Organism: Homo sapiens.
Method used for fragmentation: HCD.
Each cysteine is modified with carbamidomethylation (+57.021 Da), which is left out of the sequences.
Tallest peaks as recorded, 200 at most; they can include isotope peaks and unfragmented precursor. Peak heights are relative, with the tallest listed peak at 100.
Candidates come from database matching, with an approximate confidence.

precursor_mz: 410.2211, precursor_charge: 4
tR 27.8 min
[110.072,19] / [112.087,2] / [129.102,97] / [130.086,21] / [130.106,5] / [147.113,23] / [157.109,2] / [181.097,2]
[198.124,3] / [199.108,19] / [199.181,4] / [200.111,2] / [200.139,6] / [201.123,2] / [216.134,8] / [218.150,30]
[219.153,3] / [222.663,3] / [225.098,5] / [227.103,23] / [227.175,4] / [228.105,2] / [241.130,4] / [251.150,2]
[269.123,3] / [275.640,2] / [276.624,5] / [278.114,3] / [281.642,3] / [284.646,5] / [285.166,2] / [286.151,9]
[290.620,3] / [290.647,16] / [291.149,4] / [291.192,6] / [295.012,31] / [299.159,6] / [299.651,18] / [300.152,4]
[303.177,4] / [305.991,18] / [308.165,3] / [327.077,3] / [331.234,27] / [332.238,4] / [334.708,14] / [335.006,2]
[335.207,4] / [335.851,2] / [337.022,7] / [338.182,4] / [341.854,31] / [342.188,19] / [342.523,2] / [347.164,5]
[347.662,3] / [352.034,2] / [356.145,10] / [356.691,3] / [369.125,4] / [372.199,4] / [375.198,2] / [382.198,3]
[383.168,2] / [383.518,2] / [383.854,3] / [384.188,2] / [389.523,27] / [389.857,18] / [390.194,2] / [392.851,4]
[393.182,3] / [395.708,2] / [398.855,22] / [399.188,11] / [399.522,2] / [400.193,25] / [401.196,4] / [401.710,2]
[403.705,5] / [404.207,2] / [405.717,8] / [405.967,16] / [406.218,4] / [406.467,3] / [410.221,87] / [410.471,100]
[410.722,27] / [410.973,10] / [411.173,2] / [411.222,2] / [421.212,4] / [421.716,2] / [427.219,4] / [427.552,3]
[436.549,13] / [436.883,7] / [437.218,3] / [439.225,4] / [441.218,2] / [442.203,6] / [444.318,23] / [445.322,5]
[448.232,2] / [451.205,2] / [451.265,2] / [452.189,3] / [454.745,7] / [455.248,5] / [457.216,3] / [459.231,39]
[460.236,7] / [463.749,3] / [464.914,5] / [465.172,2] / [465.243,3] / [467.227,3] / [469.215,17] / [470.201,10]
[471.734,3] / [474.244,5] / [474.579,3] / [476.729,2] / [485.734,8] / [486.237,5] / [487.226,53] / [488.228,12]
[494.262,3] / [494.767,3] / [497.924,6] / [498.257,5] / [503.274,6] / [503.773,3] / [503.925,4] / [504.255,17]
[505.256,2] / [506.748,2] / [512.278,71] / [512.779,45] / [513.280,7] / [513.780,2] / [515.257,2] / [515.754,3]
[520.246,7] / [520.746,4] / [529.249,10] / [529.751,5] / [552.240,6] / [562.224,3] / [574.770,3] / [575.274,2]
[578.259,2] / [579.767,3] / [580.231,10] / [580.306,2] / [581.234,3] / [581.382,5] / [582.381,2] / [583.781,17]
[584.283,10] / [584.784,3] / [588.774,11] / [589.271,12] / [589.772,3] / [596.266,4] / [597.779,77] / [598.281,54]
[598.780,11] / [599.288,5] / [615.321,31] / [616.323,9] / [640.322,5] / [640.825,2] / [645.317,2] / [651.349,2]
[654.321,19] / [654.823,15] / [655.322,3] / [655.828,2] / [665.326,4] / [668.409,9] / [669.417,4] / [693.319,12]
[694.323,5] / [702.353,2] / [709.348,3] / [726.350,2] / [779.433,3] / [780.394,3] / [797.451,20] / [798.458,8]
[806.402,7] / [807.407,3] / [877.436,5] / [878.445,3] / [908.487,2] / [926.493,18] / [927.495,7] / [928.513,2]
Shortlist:
1) RENSKPEESHLLAK: very high, 99%
Formula: C69H116N22O24 | Precursor error: +1.2 ppm | Protein match: Proenkephalin-A (PENK, P01210) | Organism: Homo sapiens | Precursor neutral mass: 1636.855 Da
Identified fragments:
110.07,H immonium
112.09,R-NH3 immonium
129.10,y1-H2O
130.09,y1-NH3
130.11,y1-H2O+i
147.11,y1
198.12,internal SK-H2O
199.11,internal PE-CO
199.18,internal LL-CO
200.11,internal PE-CO+i
200.14,y2-H2O
201.12,y2-NH3
216.13,internal SK
218.15,y2
219.15,y2+i
222.66,y4(2+)
225.10,internal SH
227.10,internal PE
227.18,internal LL
228.11,internal PE+i
251.15,internal HL
269.12,b2-NH3
286.15,b2
291.19,y5(2+)
299.16,b5-H2O(2+)
299.65,b5-NH3(2+)
300.15,b5-NH3(2+)+i
308.17,b5(2+)
331.23,y3
332.24,y3+i
334.71,y6(2+)
335.21,y6(2+)+i
338.18,internal SHL
341.85,y9(3+)
342.19,y9(3+)+i
342.52,y9(3+)+2i
356.15,internal PEE
356.69,b6(2+)
372.20,a3
383.17,b3-NH3
398.86,b10(3+)
399.19,b10(3+)+i
399.52,b10(3+)+2i
400.19,b3
401.20,b3+i
405.72,p-H2O(4+)
405.97,p-NH3(4+)
406.22,p-NH3(4+)+i
406.47,p-NH3(4+)+2i
410.22,p(4+)
410.47,p(4+)+i
410.72,p(4+)+2i
410.97,p(4+)+3i
421.21,b7(2+)
421.72,b7(2+)+i
436.55,b11(3+)
436.88,b11(3+)+i
437.22,b11(3+)+2i
444.32,y4
445.32,y4+i
451.27,internal SHLL
454.75,y8-H2O(2+)
455.25,y8-H2O(2+)+i
459.23,a4
460.24,a4+i
463.75,y8(2+)
467.23,internal ESHL
469.22,b4-H2O
470.20,b4-NH3
474.24,b12(3+)
474.58,b12(3+)+i
476.73,b8-H2O(2+)
485.73,b8(2+)
486.24,b8(2+)+i
487.23,b4
488.23,b4+i
497.92,b13(3+)
498.26,b13(3+)+i
503.27,y9-H2O(2+)
503.77,y9-H2O(2+)+i
512.28,y9(2+)
512.78,y9(2+)+i
513.28,y9(2+)+2i
513.78,y9(2+)+3i
520.25,b9-H2O(2+)
520.75,b9-H2O(2+)+i
529.25,b9(2+)
529.75,b9(2+)+i
581.38,y5
582.38,y5+i
588.77,b10-H2O(2+)
589.27,b10-NH3(2+)
589.77,b10-NH3(2+)+i
597.78,b10(2+)
598.28,b10(2+)+i
598.78,b10(2+)+2i
599.29,b10(2+)+3i
615.32,b5
616.32,b5+i
645.32,b11-H2O(2+)
654.32,b11(2+)
654.82,b11(2+)+i
655.32,b11(2+)+2i
655.83,b11(2+)+3i
668.41,y6
669.42,y6+i
693.32,internal PEESHL
694.32,internal PEESHL+i
702.35,b12-NH3(2+)
797.45,y7
798.46,y7+i
908.49,y8-H2O
926.49,y8
927.50,y8+i